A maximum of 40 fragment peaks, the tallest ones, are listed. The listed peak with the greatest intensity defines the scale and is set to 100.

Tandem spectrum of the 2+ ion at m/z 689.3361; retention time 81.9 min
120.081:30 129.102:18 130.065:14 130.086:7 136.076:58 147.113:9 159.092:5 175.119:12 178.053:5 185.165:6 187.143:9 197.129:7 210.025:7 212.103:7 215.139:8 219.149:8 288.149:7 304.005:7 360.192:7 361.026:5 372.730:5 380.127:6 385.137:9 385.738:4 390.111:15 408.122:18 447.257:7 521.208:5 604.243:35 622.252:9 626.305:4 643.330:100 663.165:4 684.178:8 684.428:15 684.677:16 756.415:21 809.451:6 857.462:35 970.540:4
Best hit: C(+39.99)TYLTIPNWAR
Posterior probability: 70%
Measured neutral mass: 1376.658 Da
Fragment assignments: y_5 = 643.330, immonium Y = 136.076, b_5-H2O = 604.243, y_7 = 857.462, y_6 = 756.415, b_3 = 408.122, b_3-H2O = 390.111, y_1 = 175.119, LT-CO internal = 187.143, b_5 = 622.252, LT internal = 215.139, PN internal = 212.103, LT-H2O internal = 197.129, a_3 = 380.127, immonium W = 159.092, b_4 = 521.208, y_5-NH3 = 626.305, y_8 = 970.540

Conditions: Species: Homo sapiens. Sample conditions: material: oocyte (single cell); time: metaphase II; treatment: in vivo maturation. The protease used was trypsin. Fragmentation was carried out by HCD, with Q Exactive HF as the instrument.